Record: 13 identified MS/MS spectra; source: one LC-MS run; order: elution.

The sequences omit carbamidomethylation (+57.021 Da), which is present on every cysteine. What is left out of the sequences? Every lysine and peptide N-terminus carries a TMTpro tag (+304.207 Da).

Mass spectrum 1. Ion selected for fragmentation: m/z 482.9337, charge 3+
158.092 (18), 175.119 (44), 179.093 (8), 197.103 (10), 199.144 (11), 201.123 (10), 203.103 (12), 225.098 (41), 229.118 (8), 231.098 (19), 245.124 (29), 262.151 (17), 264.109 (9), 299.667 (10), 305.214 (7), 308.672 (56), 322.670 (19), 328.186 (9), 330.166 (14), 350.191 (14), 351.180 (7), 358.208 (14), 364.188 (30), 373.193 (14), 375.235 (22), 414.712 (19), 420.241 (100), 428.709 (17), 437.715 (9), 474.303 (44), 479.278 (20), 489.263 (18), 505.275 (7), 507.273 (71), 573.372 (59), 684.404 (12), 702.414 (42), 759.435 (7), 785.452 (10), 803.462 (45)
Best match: DSHTEVVISR
Match confidence: high
Runners-up: nothing close
Mass error: -0.4 ppm; Intensity explained: 86%; From protein: Transmembrane protein 198 (Tmem198, A6JW38)
Marked peaks:
158.092 18 y1-17
175.119 44 y1
179.093 8 ?
197.103 10 SH-28 internal
199.144 11 VV internal
201.123 10 IS internal
203.103 12 TE-28 internal
225.098 41 SH internal
229.118 8 EV internal
231.098 19 TE internal
245.124 29 y2-17
262.151 17 y2
264.109 9 ?
299.667 10 ?
305.214 7 tag ion
308.672 56 ?
322.670 19 b3(2+)
328.186 9 EVV internal
330.166 14 TEV internal
350.191 14 ?
351.180 7 ?
358.208 14 y3-17
364.188 30 b4-18(2+)
373.193 14 b4(2+)
375.235 22 y3
414.712 19 ?
420.241 100 b1
428.709 17 b5-18(2+)
437.715 9 b5(2+)
474.303 44 y4
479.278 20 a2
489.263 18 b2-18
505.275 7 y9-18(2+)
507.273 71 b2
573.372 59 y5
684.404 12 y6-18
702.414 42 y6
759.435 7 ?
785.452 10 y7-18
803.462 45 y7

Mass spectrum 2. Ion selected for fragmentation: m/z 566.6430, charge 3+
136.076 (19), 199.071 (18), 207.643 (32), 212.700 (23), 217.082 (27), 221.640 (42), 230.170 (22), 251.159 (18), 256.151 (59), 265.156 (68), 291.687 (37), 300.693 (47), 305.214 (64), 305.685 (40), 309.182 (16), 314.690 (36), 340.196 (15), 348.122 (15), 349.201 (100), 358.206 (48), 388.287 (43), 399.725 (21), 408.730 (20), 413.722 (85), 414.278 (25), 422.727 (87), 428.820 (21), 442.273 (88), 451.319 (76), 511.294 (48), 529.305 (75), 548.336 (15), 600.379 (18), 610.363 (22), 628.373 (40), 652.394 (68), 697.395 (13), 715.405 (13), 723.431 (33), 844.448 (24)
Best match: HSVSEMASNK
Match confidence: high
Runners-up: nothing close
Mass error: +0.5 ppm; Intensity explained: 79%
Marked peaks:
136.076 19 ?
199.071 18 SE-18 internal
207.643 32 ?
212.700 23 ?
217.082 27 SE internal
221.640 42 b1(2+)
230.170 22 ?
251.159 18 ?
256.151 59 b2-18(2+)
265.156 68 b2(2+)
291.687 37 ?
300.693 47 ?
305.214 64 tag ion
305.685 40 b3-18(2+)
309.182 16 ?
314.690 36 b3(2+)
340.196 15 ?
348.122 15 SEM internal
349.201 100 b4-18(2+)
358.206 48 b4(2+)
388.287 43 ?
399.725 21 ?
408.730 20 ?
413.722 85 b5-18(2+)
414.278 25 a1
422.727 87 b5(2+)
428.820 21 ?
442.273 88 b1
451.319 76 y1
511.294 48 b2-18
529.305 75 b2
548.336 15 y2-17
600.379 18 a3
610.363 22 b3-18
628.373 40 b3
652.394 68 y3
697.395 13 b4-18
715.405 13 b4
723.431 33 y4
844.448 24 b5

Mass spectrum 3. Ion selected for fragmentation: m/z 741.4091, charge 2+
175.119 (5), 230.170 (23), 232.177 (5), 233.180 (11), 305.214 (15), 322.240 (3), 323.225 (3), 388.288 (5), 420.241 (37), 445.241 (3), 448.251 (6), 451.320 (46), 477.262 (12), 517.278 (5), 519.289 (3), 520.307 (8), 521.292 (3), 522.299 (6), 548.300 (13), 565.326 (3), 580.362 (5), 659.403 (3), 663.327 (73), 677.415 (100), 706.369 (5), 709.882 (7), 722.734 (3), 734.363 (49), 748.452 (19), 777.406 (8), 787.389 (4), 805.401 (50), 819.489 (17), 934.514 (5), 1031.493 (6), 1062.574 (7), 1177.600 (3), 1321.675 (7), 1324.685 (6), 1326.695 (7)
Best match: DGADAAPEK
Match confidence: high
Runners-up: nothing close
Mass error: +1.2 ppm; Intensity explained: 80%; From protein: Ubiquitin carboxyl-terminal hydrolase MINDY-1 (Mindy1, Q5BJQ2)
Marked peaks:
175.119 5 ?
230.170 23 ?
232.177 5 ?
233.180 11 ?
305.214 15 tag ion
322.240 3 ?
323.225 3 ?
388.288 5 ?
420.241 37 b1
445.241 3 ?
448.251 6 ?
451.320 46 y1
477.262 12 b2
517.278 5 ?
519.289 3 ?
520.307 8 a3
521.292 3 ?
522.299 6 ?
548.300 13 b3
565.326 3 ?
580.362 5 y2
659.403 3 y3-18
663.327 73 b4
677.415 100 y3
706.369 5 a5
709.882 7 ?
722.734 3 ?
734.363 49 b5
748.452 19 y4
777.406 8 a6
787.389 4 b6-18
805.401 50 b6
819.489 17 y5
934.514 5 y6
1031.493 6 b8
1062.574 7 y8
1177.600 3 ?
1321.675 7 ?
1324.685 6 ?
1326.695 7 ?

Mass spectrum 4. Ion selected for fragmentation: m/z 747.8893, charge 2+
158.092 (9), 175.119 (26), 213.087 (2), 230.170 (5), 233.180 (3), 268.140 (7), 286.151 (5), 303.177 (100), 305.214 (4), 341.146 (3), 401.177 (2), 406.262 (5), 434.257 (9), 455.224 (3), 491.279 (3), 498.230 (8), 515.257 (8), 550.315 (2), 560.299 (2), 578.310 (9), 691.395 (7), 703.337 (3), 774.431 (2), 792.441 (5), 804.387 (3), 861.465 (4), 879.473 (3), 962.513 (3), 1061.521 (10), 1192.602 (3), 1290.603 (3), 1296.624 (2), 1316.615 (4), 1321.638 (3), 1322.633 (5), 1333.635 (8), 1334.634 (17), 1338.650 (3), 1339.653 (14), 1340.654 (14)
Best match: EGSLTSTPDGAR
Match confidence: high
Runners-up: nothing close
Mass error: -0.4 ppm; Intensity explained: 73%; From protein: Brevican core protein (Bcan, P55068)
Marked peaks:
158.092 9 y1-17
175.119 26 y1
213.087 2 PD internal
230.170 5 ?
233.180 3 ?
268.140 7 ?
286.151 5 y3-17
303.177 100 y3
305.214 4 tag ion
341.146 3 PDGA internal
401.177 2 y4-17
406.262 5 a1
434.257 9 b1
455.224 3 ?
491.279 3 b2
498.230 8 y5-17
515.257 8 y5
550.315 2 a3
560.299 2 b3-18
578.310 9 b3
691.395 7 b4
703.337 3 y7
774.431 2 b5-18
792.441 5 b5
804.387 3 y8
861.465 4 b6-18
879.473 3 b6
962.513 3 b7-18
1061.521 10 y11
1192.602 3 b9
1290.603 3 ?
1296.624 2 ?
1316.615 4 ?
1321.638 3 ?
1322.633 5 ?
1333.635 8 ?
1334.634 17 ?
1338.650 3 ?
1339.653 14 ?
1340.654 14 ?

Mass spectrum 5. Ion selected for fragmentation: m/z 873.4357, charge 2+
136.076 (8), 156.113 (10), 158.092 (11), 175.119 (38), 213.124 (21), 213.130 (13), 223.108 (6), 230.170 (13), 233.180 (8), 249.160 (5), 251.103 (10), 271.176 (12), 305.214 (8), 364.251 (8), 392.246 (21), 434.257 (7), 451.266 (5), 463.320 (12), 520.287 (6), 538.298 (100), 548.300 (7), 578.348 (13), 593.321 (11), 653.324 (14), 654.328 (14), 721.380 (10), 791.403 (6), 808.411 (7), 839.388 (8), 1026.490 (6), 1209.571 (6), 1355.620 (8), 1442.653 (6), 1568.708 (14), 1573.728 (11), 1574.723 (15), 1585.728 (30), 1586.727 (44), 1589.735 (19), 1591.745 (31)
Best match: SSNQSVGEDSYLR
Match confidence: high
Runners-up: nothing close
Mass error: +0.9 ppm; Intensity explained: 47%; From protein: Splicing factor, arginine/serine-rich 14 (Predicted) (Sugp2, A6KA71)
Marked peaks:
136.076 8 imm(Y)
156.113 10 ?
158.092 11 y1-17
175.119 38 y1
213.124 21 ?
213.130 13 ?
223.108 6 SY-28 internal
230.170 13 ?
233.180 8 ?
249.160 5 ?
251.103 10 SY internal
271.176 12 y2-17
305.214 8 tag ion
364.251 8 a1
392.246 21 b1
434.257 7 ?
451.266 5 y3
463.320 12 ?
520.287 6 y4-18
538.298 100 y4
548.300 7 ?
578.348 13 ?
593.321 11 b3
653.324 14 y5
654.328 14 ?
721.380 10 b4
791.403 6 ?
808.411 7 b5
839.388 8 y7
1026.490 6 ?
1209.571 6 ?
1355.620 8 ?
1442.653 6 ?
1568.708 14 ?
1573.728 11 ?
1574.723 15 ?
1585.728 30 ?
1586.727 44 ?
1589.735 19 ?
1591.745 31 ?

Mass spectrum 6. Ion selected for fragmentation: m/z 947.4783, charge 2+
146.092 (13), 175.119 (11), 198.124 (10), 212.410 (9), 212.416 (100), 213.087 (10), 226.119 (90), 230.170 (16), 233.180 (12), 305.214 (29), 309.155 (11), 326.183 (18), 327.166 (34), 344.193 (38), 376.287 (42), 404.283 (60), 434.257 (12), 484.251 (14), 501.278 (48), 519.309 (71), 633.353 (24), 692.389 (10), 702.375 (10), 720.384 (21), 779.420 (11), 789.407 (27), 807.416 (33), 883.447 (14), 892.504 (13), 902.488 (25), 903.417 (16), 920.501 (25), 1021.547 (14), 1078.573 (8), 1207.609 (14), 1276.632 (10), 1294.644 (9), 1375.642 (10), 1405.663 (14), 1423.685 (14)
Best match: VDNSSLTGESEPQAR
Match confidence: high
Runners-up: nothing close
Mass error: +1.1 ppm; Intensity explained: 62%; From protein: Potassium-transporting ATPase alpha chain 2 (Atp12a, P54708)
Marked peaks:
146.092 13 ?
175.119 11 y1
198.124 10 PQ-28 internal
212.410 9 ?
212.416 100 ?
213.087 10 ?
226.119 90 PQ internal
230.170 16 ?
233.180 12 ?
305.214 29 tag ion
309.155 11 ?
326.183 18 ?
327.166 34 ?
344.193 38 ?
376.287 42 a1
404.283 60 b1
434.257 12 ?
484.251 14 ?
501.278 48 ?
519.309 71 b2
633.353 24 b3
692.389 10 a4
702.375 10 b4-18
720.384 21 b4
779.420 11 a5
789.407 27 b5-18
807.416 33 b5
883.447 14 ?
892.504 13 a6
902.488 25 b6-18
903.417 16 ?
920.501 25 b6
1021.547 14 b7
1078.573 8 b8
1207.609 14 b9
1276.632 10 b10-18
1294.644 9 b10
1375.642 10 y13
1405.663 14 b11-18
1423.685 14 b11

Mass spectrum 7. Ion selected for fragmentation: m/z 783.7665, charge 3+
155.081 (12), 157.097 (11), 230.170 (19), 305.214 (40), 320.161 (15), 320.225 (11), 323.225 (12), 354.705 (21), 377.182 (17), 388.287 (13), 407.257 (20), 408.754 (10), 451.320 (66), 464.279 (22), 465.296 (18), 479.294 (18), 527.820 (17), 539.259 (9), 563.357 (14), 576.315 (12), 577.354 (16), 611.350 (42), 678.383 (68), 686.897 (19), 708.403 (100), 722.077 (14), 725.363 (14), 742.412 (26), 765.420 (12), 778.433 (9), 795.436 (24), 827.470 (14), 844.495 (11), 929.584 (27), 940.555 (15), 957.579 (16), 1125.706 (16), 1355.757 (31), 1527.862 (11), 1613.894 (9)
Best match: ARPSQLPVSDQASPCK
Match confidence: high
Runners-up: nothing close
Mass error: +0.4 ppm; Intensity explained: 63%; From protein: Neuronal acetylcholine receptor subunit alpha-4 (Chrna4, P09483)
Marked peaks:
155.081 12 ?
157.097 11 ?
230.170 19 ?
305.214 40 tag ion
320.161 15 ?
320.225 11 ?
323.225 12 ?
354.705 21 y3(2+)
377.182 17 ?
388.287 13 ?
407.257 20 ?
408.754 10 ?
451.320 66 y1
464.279 22 ?
465.296 18 ?
479.294 18 b6(2+)
527.820 17 b7(2+)
539.259 9 ?
563.357 14 ?
576.315 12 ?
577.354 16 b8(2+)
611.350 42 y2
678.383 68 b10(2+)
686.897 19 ?
708.403 100 y3
722.077 14 ?
725.363 14 ?
742.412 26 b11(2+)
765.420 12 ?
778.433 9 ?
795.436 24 y4
827.470 14 b5-17
844.495 11 b5
929.584 27 a6
940.555 15 b6-17
957.579 16 b6
1125.706 16 ?
1355.757 31 b10
1527.862 11 ?
1613.894 9 ?

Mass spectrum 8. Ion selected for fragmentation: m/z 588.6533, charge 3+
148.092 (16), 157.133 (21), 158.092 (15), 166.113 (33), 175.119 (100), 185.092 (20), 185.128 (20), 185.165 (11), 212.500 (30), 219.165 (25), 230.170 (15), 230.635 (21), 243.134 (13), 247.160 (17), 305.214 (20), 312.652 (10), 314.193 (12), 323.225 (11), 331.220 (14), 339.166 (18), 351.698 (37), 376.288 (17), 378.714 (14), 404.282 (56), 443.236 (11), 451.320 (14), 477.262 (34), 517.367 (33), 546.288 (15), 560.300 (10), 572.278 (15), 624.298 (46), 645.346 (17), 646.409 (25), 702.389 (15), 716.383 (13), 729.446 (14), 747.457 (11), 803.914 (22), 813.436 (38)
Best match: GDM[Oxidation]ITLPAGIYHR
Match confidence: high
Runners-up: nothing close
Mass error: +1.1 ppm; Intensity explained: 33%; From protein: Acireductone dioxygenase (Adi1, Q562C9)
Marked peaks:
148.092 16 ?
157.133 21 ?
158.092 15 y1-17
166.113 33 ?
175.119 100 y1
185.092 20 ?
185.128 20 ?
185.165 11 ?
212.500 30 ?
219.165 25 ?
230.170 15 ?
230.635 21 ?
243.134 13 ?
247.160 17 ?
305.214 20 tag ion
312.652 10 ?
314.193 12 ?
323.225 11 ?
331.220 14 ?
339.166 18 ?
351.698 37 ?
376.288 17 ?
378.714 14 ?
404.282 56 ?
443.236 11 ?
451.320 14 ?
477.262 34 b2
517.367 33 ?
546.288 15 ?
560.300 10 b3-64
572.278 15 ?
624.298 46 b3
645.346 17 y5
646.409 25 ?
702.389 15 ?
716.383 13 y6
729.446 14 ?
747.457 11 ?
803.914 22 ?
813.436 38 y7

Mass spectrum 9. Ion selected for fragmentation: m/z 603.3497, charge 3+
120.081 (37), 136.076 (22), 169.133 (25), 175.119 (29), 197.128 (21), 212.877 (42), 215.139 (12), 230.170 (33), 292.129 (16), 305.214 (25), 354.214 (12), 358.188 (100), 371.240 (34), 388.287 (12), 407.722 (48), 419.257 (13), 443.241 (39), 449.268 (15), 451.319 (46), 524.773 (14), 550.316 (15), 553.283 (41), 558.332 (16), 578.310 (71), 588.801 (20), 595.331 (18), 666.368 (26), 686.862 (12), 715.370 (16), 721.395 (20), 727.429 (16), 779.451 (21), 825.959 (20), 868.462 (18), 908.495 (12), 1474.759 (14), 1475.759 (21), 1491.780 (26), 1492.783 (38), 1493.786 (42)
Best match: NRYFPVFEK
Match confidence: high
Runners-up: nothing close
Mass error: -0.3 ppm; Intensity explained: 23%
Marked peaks:
120.081 37 imm(F)
136.076 22 imm(Y)
169.133 25 ?
175.119 29 ?
197.128 21 ?
212.877 42 ?
215.139 12 ?
230.170 33 ?
292.129 16 ?
305.214 25 tag ion
354.214 12 ?
358.188 100 ?
371.240 34 ?
388.287 12 ?
407.722 48 ?
419.257 13 b1
443.241 39 b4(2+)
449.268 15 ?
451.319 46 y1
524.773 14 ?
550.316 15 ?
553.283 41 ?
558.332 16 b2-17
578.310 71 ?
588.801 20 ?
595.331 18 ?
666.368 26 ?
686.862 12 ?
715.370 16 ?
721.395 20 b3-17
727.429 16 y3
779.451 21 ?
825.959 20 ?
868.462 18 b4-17
908.495 12 ?
1474.759 14 ?
1475.759 21 ?
1491.780 26 ?
1492.783 38 ?
1493.786 42 ?

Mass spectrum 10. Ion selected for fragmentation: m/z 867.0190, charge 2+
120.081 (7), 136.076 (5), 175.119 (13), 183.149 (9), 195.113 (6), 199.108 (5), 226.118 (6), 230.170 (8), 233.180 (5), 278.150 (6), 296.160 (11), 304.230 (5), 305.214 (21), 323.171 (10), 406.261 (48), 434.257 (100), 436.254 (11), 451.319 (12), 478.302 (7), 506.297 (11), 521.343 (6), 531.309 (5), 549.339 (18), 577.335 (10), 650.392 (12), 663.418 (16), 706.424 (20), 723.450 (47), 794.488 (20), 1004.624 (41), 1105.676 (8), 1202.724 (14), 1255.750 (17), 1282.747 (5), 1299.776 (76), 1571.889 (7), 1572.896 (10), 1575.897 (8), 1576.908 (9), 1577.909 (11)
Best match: EPPTPIAPPQLLR
Match confidence: high
Runners-up: nothing close
Mass error: +1.5 ppm; Intensity explained: 79%; From protein: protein-tyrosine-phosphatase (Ptpru, F1MAG7)
Marked peaks:
120.081 7 ?
136.076 5 ?
175.119 13 y1
183.149 9 ?
195.113 6 PP internal
199.108 5 PT internal
226.118 6 PQ internal
230.170 8 ?
233.180 5 ?
278.150 6 PPT-18 internal
296.160 11 PPT internal
304.230 5 ?
305.214 21 tag ion
323.171 10 PPQ internal
406.261 48 a1
434.257 100 b1
436.254 11 PPQL internal
451.319 12 ?
478.302 7 ?
506.297 11 PPTPI internal
521.343 6 ?
531.309 5 b2
549.339 18 PPQLL internal
577.335 10 PPTPIA internal
650.392 12 y12(2+)
663.418 16 ?
706.424 20 y6-17
723.450 47 y6
794.488 20 y7
1004.624 41 y9
1105.676 8 y10
1202.724 14 y11
1255.750 17 ?
1282.747 5 y12-17
1299.776 76 y12
1571.889 7 ?
1572.896 10 ?
1575.897 8 ?
1576.908 9 ?
1577.909 11 ?

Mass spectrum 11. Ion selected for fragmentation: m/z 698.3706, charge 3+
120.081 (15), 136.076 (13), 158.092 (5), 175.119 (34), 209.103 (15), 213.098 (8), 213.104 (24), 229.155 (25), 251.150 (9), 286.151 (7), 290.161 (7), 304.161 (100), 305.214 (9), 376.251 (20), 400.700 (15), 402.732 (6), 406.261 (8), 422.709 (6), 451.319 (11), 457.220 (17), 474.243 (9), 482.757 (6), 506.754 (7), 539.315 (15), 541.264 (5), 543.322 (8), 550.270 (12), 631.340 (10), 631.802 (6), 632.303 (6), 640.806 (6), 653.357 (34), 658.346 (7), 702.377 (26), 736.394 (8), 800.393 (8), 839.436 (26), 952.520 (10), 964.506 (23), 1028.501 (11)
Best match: AYNM[Oxidation]LDIIHAVIDER
Match confidence: high
Runners-up: nothing close
Mass error: -2.3 ppm; Intensity explained: 64%; From protein: Propionyl-CoA carboxylase beta chain, mitochondrial (Pccb, P07633)
Marked peaks:
120.081 15 ?
136.076 13 imm(Y)
158.092 5 y1-17
175.119 34 y1
209.103 15 HA internal
213.098 8 ?
213.104 24 ?
229.155 25 ?
251.150 9 IH internal
286.151 7 y2-18
290.161 7 ?
304.161 100 y2
305.214 9 tag ion
376.251 20 b1
400.700 15 ?
402.732 6 ?
406.261 8 ?
422.709 6 ?
451.319 11 ?
457.220 17 ?
474.243 9 ?
482.757 6 ?
506.754 7 ?
539.315 15 b2
541.264 5 ?
543.322 8 ?
550.270 12 ?
631.340 10 y5
631.802 6 ?
632.303 6 ?
640.806 6 ?
653.357 34 b3
658.346 7 ?
702.377 26 y6
736.394 8 b4-64
800.393 8 b4
839.436 26 y7
952.520 10 y8
964.506 23 b6-64
1028.501 11 b6

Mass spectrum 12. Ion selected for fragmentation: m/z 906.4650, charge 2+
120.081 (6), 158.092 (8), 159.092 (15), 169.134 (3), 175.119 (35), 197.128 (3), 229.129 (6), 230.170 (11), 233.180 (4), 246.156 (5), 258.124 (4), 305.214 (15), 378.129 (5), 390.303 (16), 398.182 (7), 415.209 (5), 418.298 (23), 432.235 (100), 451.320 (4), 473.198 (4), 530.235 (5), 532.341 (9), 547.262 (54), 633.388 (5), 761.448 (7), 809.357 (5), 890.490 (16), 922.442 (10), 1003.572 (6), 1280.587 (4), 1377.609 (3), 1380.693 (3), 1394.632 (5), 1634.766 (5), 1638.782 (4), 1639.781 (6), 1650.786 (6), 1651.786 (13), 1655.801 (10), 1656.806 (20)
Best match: LNTQEIFDDWAR
Match confidence: high
Runners-up: nothing close
Mass error: -1.1 ppm; Intensity explained: 80%
Marked peaks:
120.081 6 imm(F)
158.092 8 y1-17
159.092 15 imm(W)
169.134 3 ?
175.119 35 y1
197.128 3 ?
229.129 6 y2-17
230.170 11 ?
233.180 4 ?
246.156 5 y2
258.124 4 WA internal
305.214 15 tag ion
378.129 5 FDD internal
390.303 16 a1
398.182 7 ?
415.209 5 y3-17
418.298 23 b1
432.235 100 y3
451.320 4 ?
473.198 4 NTQE internal
530.235 5 y4-17
532.341 9 b2
547.262 54 y4
633.388 5 b3
761.448 7 b4
809.357 5 y6
890.490 16 b5
922.442 10 y7
1003.572 6 b6
1280.587 4 y10
1377.609 3 y11-17
1380.693 3 b9
1394.632 5 y11
1634.766 5 ?
1638.782 4 ?
1639.781 6 ?
1650.786 6 ?
1651.786 13 ?
1655.801 10 ?
1656.806 20 ?

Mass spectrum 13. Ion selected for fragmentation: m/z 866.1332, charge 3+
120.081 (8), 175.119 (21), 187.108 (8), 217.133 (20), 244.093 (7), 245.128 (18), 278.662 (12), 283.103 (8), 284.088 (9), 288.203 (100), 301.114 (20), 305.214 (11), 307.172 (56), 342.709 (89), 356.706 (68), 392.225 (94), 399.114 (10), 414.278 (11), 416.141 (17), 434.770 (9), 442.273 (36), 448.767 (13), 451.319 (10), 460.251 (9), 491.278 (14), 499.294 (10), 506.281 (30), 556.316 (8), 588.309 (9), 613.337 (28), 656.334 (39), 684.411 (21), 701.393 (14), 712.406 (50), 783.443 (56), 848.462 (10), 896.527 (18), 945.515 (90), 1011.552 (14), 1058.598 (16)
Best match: HGGGVAIDGQDVQIPFLQGDLR
Match confidence: high
Runners-up: nothing close
Mass error: +1.8 ppm; Intensity explained: 86%; From protein: von Willebrand factor (Vwf, F1M957)
Marked peaks:
120.081 8 imm(F)
175.119 21 y1
187.108 8 ?
217.133 20 PF-28 internal
244.093 7 QD internal
245.128 18 PF internal
278.662 12 b3(2+)
283.103 8 ?
284.088 9 ?
288.203 100 y2
301.114 20 DGQ internal
305.214 11 tag ion
307.172 56 b4(2+)
342.709 89 ?
356.706 68 b5(2+)
392.225 94 b6(2+)
399.114 10 ?
414.278 11 a1
416.141 17 DGQD internal
434.770 9 ?
442.273 36 b1
448.767 13 b7(2+)
451.319 10 ?
460.251 9 y4
491.278 14 ?
499.294 10 b2
506.281 30 b8(2+)
556.316 8 b3
588.309 9 y5
613.337 28 b4
656.334 39 b11(2+)
684.411 21 a5
701.393 14 y6
712.406 50 b5
783.443 56 b6
848.462 10 y7
896.527 18 b7
945.515 90 y8
1011.552 14 b8
1058.598 16 y9

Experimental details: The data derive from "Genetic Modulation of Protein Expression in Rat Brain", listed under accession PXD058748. The material is from Rattus norvegicus. Recorded for this sample: material: whole brain. Proteolysis was carried out with trypsin. Acquisition details: instrument Orbitrap Fusion, fragmentation HCD.